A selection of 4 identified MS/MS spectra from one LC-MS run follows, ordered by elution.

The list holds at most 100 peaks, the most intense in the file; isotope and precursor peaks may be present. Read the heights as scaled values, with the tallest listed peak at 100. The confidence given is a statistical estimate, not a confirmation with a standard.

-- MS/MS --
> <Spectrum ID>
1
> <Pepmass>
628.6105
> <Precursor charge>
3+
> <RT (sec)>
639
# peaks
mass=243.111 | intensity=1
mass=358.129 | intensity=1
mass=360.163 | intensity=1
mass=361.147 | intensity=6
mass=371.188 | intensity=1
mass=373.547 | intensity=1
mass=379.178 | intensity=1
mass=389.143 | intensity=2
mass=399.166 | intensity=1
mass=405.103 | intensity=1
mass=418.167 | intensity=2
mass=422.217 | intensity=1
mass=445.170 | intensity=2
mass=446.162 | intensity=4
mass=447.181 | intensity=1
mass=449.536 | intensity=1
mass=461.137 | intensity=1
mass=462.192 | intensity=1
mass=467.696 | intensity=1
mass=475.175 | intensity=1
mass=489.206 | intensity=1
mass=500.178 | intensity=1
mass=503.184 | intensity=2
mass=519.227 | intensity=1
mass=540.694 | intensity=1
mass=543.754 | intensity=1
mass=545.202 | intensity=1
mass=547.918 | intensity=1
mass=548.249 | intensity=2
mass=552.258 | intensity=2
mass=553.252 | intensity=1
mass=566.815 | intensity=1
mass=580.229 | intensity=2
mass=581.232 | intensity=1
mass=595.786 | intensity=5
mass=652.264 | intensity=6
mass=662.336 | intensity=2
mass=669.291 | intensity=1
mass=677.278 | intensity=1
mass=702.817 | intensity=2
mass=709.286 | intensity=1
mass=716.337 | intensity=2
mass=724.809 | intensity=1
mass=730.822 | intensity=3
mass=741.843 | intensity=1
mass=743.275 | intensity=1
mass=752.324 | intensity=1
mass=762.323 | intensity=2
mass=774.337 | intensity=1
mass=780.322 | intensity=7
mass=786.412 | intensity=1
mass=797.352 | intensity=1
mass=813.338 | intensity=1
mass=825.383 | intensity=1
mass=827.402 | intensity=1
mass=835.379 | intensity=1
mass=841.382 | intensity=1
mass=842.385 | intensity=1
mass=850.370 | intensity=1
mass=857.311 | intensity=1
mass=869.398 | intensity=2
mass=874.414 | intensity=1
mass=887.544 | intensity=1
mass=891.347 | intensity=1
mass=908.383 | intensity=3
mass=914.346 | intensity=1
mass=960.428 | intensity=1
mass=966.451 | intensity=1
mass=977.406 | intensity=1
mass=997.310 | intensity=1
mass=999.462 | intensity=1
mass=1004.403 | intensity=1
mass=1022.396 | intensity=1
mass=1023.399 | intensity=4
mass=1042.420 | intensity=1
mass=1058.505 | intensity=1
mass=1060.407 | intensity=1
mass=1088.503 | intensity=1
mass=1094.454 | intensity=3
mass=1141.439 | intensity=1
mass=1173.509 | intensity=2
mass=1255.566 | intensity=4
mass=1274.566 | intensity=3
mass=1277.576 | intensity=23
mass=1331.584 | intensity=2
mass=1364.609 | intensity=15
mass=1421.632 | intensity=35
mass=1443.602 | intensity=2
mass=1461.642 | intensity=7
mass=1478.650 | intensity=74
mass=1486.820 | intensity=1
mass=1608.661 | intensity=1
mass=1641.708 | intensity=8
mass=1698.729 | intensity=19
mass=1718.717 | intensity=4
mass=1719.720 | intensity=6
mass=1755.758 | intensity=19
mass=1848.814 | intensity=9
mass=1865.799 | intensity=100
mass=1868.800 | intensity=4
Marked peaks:
y15+	1478.650
y14+	1421.632
y12+	1277.576
y18+	1755.758
y17+	1698.729
y13+	1364.609
y16+	1641.708
y15-NH3+	1461.642
b18+ M+1	1719.720
y11++	595.786
b5-NH3+	446.162
b18+	1718.717
y15-H2O++	730.822
y10++	552.258
b4-NH3+	389.143
y6-NH3+	662.336
b6-NH3+	503.184
y11-NH3+	1173.509
y7-NH3+	825.383
y10-NH3++	543.754
b3+	243.111
y9-NH3+	999.462
Candidates, best first:
#1 QGGYGGSSSSSSYGSGRRF: 99%
Theoretical neutral mass: 1882.8194 Da
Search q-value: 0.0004

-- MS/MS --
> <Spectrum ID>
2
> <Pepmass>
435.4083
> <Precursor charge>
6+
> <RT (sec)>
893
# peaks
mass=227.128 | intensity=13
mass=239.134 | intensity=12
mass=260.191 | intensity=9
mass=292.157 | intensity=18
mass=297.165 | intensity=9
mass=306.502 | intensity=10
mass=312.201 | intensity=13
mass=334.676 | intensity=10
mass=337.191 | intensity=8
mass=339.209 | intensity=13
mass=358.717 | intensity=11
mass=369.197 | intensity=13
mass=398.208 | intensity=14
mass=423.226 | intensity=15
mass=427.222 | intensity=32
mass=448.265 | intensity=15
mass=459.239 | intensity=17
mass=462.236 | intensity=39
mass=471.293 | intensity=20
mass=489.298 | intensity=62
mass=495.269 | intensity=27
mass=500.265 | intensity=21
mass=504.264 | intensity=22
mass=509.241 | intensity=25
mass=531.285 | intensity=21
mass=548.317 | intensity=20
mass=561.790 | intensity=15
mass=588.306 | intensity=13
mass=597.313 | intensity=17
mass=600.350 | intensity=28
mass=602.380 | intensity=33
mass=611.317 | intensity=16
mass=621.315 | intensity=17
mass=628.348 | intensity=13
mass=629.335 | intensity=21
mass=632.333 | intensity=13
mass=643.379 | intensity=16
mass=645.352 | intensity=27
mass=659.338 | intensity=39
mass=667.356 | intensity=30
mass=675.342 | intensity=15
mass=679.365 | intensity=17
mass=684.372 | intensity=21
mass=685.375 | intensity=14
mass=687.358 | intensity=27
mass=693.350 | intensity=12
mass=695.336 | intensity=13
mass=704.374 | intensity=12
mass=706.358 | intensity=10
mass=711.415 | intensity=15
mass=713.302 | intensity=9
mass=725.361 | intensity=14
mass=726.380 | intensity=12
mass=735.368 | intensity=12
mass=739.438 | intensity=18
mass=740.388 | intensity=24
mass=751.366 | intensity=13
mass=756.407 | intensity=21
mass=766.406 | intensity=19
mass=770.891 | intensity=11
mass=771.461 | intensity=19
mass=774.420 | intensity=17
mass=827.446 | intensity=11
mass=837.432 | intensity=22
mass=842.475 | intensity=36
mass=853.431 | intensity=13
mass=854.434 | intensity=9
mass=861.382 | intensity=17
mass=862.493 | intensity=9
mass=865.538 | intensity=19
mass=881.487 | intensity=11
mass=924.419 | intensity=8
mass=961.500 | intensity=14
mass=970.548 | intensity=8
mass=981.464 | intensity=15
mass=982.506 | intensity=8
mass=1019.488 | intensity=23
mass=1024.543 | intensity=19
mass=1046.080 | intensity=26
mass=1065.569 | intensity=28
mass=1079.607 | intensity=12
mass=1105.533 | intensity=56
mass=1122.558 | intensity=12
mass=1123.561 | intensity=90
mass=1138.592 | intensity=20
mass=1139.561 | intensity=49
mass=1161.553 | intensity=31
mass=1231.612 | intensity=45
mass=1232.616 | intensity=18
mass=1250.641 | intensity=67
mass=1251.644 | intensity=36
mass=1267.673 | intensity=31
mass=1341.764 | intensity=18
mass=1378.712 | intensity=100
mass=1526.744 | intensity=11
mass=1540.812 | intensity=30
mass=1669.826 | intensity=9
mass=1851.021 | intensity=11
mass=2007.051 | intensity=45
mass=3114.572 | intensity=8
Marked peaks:
b10+	1378.712
b9+	1250.641
y5+	489.298
b8-NH3+	1105.533
y19-NH3++	1139.561
b9+ M+1	1251.644
y6+	602.380
b6-NH3++	427.222
b5-NH3+	667.356
b7-H2O++	495.269
internal-HDKQ	509.241
b7++	504.264
b5+	684.372
y5-H2O+	471.293
internal-KQYK	548.317
y7+	739.438
b8++	561.790
b5+ M+1	685.375
b6-NH3+	853.431
b17-H2O++	1079.607
b8+	1122.558
b14-H2O+	1851.021
b6-NH3+ M+1	854.434
y2+	260.191
b12+	1669.826
internal-KAH	337.191
Candidates, best first:
#1 RRDQKWHDKQYKKAHLGTALK: 99%
Theoretical neutral mass: 2606.4306 Da
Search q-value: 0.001

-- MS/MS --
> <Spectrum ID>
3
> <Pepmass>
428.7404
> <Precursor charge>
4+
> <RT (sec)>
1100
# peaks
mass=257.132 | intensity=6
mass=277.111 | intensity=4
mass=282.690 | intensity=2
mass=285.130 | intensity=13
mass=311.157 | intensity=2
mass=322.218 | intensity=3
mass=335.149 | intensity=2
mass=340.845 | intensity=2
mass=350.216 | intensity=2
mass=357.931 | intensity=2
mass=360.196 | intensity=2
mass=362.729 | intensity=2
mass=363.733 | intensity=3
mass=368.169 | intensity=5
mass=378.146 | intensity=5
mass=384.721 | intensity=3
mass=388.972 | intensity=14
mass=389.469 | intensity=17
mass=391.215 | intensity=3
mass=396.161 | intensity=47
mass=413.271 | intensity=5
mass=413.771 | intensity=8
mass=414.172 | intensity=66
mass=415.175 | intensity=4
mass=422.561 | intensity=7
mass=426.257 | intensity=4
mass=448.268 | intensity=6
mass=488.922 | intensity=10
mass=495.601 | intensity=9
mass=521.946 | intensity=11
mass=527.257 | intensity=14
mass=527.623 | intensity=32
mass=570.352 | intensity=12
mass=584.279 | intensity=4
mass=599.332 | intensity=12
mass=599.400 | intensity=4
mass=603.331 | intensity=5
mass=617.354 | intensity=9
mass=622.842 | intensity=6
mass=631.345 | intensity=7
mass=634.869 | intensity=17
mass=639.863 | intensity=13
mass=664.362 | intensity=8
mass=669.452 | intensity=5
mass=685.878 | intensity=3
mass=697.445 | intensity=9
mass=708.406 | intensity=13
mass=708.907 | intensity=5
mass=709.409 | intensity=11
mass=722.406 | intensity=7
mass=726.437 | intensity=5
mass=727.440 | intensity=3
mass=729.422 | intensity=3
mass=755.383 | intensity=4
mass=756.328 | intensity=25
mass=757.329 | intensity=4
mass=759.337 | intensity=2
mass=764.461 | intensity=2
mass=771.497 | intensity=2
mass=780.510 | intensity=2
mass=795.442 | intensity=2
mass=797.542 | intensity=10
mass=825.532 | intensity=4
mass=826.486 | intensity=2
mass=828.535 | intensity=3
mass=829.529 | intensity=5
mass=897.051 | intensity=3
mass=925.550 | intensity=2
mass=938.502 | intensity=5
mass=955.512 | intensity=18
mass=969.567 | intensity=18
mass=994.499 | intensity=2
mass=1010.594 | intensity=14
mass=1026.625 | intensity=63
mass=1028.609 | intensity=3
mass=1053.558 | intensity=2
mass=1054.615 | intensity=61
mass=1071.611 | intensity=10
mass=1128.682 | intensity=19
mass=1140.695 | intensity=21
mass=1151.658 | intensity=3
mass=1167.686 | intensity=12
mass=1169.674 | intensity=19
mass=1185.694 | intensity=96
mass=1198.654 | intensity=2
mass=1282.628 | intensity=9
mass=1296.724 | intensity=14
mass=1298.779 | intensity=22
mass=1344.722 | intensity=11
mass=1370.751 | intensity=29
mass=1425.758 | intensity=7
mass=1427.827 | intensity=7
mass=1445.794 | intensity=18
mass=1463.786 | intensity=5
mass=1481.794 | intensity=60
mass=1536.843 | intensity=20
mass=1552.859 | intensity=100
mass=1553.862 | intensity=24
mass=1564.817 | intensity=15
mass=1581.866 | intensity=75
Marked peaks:
y11+	1185.694
b3+	414.172
y9-NH3+	1054.615
b13+	1481.794
b3-H2O+	396.161
b14+++	527.623
b7+	756.328
y12+	1298.779
y10+	1128.682
b4+	527.257
b11+	1296.724
b2+	285.130
b11-H2O++	639.863
y11-H2O+	1167.686
y13+	1427.827
a2+	257.132
b13-H2O+	1463.786
b5+	584.279
b7+ M+1	757.329
b3+ M+1	415.175
y7+	828.535
b9-H2O+	994.499
Candidates, best first:
#1 HFELGGDKKRKGQVI: 99%
Theoretical neutral mass: 1710.9529 Da
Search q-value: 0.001

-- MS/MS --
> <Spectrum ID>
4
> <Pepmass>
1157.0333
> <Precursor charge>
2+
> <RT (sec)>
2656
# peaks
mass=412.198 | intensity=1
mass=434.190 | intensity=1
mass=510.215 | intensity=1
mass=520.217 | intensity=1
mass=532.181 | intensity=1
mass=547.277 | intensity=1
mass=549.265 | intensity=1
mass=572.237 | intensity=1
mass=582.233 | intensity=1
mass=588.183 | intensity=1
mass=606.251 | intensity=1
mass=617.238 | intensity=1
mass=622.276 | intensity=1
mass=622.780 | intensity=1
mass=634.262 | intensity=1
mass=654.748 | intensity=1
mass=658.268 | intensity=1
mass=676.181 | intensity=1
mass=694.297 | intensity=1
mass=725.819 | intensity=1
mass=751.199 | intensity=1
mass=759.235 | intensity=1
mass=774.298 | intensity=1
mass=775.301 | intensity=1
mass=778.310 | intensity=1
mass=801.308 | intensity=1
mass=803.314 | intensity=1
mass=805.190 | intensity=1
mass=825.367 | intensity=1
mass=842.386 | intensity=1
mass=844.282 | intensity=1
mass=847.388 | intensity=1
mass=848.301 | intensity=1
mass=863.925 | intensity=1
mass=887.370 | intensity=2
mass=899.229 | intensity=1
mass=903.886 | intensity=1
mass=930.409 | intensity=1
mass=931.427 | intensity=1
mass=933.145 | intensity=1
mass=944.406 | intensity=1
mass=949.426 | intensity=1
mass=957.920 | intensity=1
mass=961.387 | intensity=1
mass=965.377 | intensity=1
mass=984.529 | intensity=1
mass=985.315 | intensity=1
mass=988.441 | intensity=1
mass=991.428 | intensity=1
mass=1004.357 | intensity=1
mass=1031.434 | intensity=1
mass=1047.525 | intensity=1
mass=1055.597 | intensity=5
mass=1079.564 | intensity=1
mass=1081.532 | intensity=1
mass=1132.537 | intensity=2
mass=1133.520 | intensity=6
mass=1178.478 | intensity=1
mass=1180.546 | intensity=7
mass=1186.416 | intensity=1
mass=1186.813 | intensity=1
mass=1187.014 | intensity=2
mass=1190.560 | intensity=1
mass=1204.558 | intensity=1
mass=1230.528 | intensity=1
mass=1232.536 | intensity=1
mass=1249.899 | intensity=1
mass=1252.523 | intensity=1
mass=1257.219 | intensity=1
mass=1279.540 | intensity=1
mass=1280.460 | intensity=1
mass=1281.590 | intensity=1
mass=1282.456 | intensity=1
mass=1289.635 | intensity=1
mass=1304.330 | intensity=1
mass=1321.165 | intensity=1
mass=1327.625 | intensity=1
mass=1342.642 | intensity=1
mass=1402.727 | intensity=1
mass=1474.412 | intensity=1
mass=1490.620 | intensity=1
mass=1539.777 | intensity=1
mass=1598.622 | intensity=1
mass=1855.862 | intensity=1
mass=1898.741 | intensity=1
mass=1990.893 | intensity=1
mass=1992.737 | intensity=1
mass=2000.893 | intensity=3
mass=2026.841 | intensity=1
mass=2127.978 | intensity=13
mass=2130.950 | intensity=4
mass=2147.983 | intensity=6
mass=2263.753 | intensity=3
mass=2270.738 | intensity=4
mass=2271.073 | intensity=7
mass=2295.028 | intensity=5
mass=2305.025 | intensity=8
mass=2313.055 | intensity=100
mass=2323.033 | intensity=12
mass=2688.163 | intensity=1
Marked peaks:
precursor+	2313.055
y19+	2127.978
y11+	1180.546
b20+	2147.983
b10+	1133.520
b20-NH3+	2130.950
b19+	2000.893
y8+	887.370
y7+	774.298
b7+	803.314
y7+ M+1	775.301
b8+	931.427
y5+	572.237
y12+	1281.590
b14+	1539.777
b12+	1327.625
Candidates, best first:
#1 GQPENNYKTTPPVLDSDGSFF: 90%
Theoretical neutral mass: 2312.0597 Da
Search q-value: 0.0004

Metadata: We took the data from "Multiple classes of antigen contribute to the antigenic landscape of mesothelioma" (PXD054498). The sample originates from Homo sapiens. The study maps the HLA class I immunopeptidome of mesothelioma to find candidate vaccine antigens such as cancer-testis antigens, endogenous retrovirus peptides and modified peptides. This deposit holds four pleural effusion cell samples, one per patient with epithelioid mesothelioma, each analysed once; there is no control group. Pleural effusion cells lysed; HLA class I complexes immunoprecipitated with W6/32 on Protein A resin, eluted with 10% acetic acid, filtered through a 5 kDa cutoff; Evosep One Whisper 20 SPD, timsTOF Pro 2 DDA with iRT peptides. The sample: material: pleural effusion cells; clinical group: epithelioid malignant pleural mesothelioma; extract: HLA class I peptides (W6/32 immunoprecipitation). No enzymatic digestion preceded the measurement of these peptides. Run on Bruker Daltonics timsTOF series.